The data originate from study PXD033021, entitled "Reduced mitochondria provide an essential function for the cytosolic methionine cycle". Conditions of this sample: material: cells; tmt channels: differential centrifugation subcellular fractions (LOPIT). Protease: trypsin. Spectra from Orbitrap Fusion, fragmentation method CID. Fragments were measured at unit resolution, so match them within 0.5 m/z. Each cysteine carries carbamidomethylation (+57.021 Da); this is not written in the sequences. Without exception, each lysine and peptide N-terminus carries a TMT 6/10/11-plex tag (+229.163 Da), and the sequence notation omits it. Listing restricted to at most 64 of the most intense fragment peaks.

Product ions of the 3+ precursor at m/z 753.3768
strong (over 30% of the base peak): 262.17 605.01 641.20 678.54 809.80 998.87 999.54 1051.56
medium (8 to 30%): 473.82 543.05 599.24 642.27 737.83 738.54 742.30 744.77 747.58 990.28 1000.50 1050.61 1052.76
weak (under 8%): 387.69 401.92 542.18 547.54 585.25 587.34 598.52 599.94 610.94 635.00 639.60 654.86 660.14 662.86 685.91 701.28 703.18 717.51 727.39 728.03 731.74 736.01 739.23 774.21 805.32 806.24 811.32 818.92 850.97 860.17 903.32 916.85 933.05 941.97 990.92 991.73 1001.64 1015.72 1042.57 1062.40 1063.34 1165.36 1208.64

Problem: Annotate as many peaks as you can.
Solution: 262.17 [y(2) +SR]; 641.20 [y(5) +TYD]; 903.32 [y(7) +FD]; 1050.61 [y(8) +F]; 1165.36 [y(9) +D]; 587.34 [b(1) +K]; 473.82 [b(5)++]; 1208.64 [b(7) +FD]; 605.01 [b(7)++]; 678.54 [b(8)++ +F]; 809.80 [b(10)++ +FD]; 860.17 [b(11)++ +T]; 998.87 [b(13)++ +YD]; 1042.57 [b(14)++ +S]; 990.28 [b(13)-H2O++]; 747.58 [precursor-H2O+++]; 642.27 [y(5) iso1]

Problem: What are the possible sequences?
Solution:
1) KQSGSFDFFDTYDSR (prob. 99%)

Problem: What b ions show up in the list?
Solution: b1, b5, b7, b8, b10, b11, b13 and b14.

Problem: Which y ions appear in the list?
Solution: y2, y5, y7, y8 and y9.

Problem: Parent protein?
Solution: F-box domain-containing protein (PAPYR_3798, A0ABQ8ULK2), residues 62 to 76.